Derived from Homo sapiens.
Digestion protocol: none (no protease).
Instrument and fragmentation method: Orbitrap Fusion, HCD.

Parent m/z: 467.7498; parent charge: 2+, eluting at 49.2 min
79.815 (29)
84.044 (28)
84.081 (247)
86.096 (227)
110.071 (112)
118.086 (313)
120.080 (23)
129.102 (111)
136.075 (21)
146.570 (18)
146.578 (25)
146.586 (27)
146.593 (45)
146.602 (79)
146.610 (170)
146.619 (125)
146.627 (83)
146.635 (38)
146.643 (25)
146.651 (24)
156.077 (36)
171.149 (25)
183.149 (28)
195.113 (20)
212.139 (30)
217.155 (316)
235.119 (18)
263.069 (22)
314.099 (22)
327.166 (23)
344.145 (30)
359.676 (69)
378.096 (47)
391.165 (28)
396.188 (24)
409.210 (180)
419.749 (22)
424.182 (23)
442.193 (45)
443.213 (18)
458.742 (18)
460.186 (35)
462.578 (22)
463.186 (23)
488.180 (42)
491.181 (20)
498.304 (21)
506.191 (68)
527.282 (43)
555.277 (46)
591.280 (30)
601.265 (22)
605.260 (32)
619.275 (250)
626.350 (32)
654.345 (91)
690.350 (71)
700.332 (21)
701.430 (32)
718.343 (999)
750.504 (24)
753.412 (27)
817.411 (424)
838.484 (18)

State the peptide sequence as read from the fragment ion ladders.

The precursor's neutral mass is 933.485 Da, given m/z 467.7498 and charge 2+.

The b ladder begins at 1.007 (a proton) and is read from the N-terminus:
b? 391.165: +390.158 = an open gap
b? 506.191: +115.026 = D
b? 619.275: +113.084 = L/I
b? 718.343: +99.068 = V
b? 817.411: +99.068 = V
How far from the last b ion to MH+ minus water? 99.07 = V

From these steps alone: (390.158 Da)DLVVV. Read L as L or I.

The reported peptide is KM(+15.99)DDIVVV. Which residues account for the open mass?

KM(+15.99)D accounts for the 390.158 gap (calc. 390.157).
Peptide mass: 933.484 Da (calculated).

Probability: 0.99
Matched peaks:
ion	m/z
b6	718.343
b7	817.411
y2	217.155
y1	118.086
b5	619.275
immonium K-NH3	84.081
immonium L/I	86.096
b7^2	409.210
b6-CH4SO	654.345
a6	690.350
b6^2	359.676
b4	506.191
int(M(+15.99)DD)	378.096
b5-CH4SO	555.277
b4-CH4SO	442.193
b4-H2O	488.180
b2-CH4SO	212.139
a5	591.280
int(DDI)	344.145
b3	391.165
b7-CH4SO	753.412
b3-CH4SO	327.166
b5-H2O	601.265
int(M(+15.99)D)	263.069
b6-H2O	700.332
int(M(+15.99)DDI)	491.181
parent-H2O^2	458.742
int(DDIV)	443.213